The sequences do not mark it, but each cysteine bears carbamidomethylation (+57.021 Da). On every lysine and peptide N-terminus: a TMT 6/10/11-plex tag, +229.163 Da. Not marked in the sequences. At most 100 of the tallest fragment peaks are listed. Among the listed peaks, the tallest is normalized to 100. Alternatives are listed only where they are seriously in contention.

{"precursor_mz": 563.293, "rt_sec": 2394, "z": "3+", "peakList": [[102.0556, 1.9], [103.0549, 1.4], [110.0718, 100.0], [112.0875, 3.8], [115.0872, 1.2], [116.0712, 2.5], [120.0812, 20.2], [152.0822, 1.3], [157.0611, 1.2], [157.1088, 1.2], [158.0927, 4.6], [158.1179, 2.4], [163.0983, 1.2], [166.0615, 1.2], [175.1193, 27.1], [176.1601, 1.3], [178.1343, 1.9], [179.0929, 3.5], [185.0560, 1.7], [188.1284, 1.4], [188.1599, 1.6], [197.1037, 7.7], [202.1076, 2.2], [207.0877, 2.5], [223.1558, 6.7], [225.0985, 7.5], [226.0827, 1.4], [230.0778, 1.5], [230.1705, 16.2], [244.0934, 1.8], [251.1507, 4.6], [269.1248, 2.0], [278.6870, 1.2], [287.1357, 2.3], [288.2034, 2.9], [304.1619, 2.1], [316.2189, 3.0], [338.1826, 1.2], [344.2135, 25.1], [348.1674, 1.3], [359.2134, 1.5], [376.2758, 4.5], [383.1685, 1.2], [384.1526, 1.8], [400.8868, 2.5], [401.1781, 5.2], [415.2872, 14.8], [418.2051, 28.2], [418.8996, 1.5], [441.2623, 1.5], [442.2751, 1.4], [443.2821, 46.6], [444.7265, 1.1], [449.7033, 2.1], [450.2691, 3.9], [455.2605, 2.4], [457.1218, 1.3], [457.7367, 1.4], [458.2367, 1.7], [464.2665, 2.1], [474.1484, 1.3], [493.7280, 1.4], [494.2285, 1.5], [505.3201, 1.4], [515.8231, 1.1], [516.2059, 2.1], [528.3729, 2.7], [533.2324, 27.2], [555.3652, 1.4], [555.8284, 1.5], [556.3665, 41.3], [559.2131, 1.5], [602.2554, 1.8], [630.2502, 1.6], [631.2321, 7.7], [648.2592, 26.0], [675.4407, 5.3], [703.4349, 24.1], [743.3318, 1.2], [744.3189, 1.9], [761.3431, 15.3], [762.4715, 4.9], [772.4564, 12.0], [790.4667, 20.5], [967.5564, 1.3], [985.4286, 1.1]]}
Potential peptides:
1) NVLFSHLDDNER, probability 0.99
Modifications: only the fixed ones | Theoretical neutral mass: 1686.8528 Da | Matched intensity: 88% | Bond coverage: 11 of 11 | Order taken from the database: none
Fragment matches:
175.1193 y1
304.1619 y2
418.2051 y3
533.2324 y4
648.2592 y5
761.3431 y6
449.7033 y7^2
985.4286 y8
344.2135 b1
443.2821 b2
556.3665 b3
703.4349 b4
790.4667 b5
464.2665 b6^2
157.1088 y1-18
158.0927 y1-17
287.1357 y2-17
401.1781 y3-17
516.2059 y4-17
630.2502 y5-18
631.2321 y5-17
743.3318 y6-18
744.3189 y6-17
772.4564 b5-18
455.2605 b6-18^2
316.2189 a1
415.2872 a2
528.3729 a3
675.4407 a4
762.4715 a5
197.1037 internal SH-28
207.0877 internal SH-18
223.1558 internal HL-28
225.0985 internal SH
226.0827 internal NE-18
230.0778 internal DN
244.0934 internal NE
251.1507 internal HL
338.1826 internal SHL
474.1484 internal DDNE
102.0556 immonium E
110.0718 immonium H
112.0875 immonium R-17
120.0812 immonium F
230.1705 cleaved tag

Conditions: This one is from Mus musculus. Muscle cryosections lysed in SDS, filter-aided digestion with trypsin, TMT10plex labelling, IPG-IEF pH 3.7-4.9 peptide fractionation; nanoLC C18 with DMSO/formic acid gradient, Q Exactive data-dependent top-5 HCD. Experimental condition: strain: C57BL/6 background; material: tibialis anterior muscle; health: mixed: healthy and Duchenne muscular dystrophy models; time: 16 weeks of age; multiplexed genotypes: wild type, mdx, mdx52 (3 mice each); fraction: IEF fraction 49. Digestion: trypsin. Fragmentation by HCD; spectra measured on Q Exactive.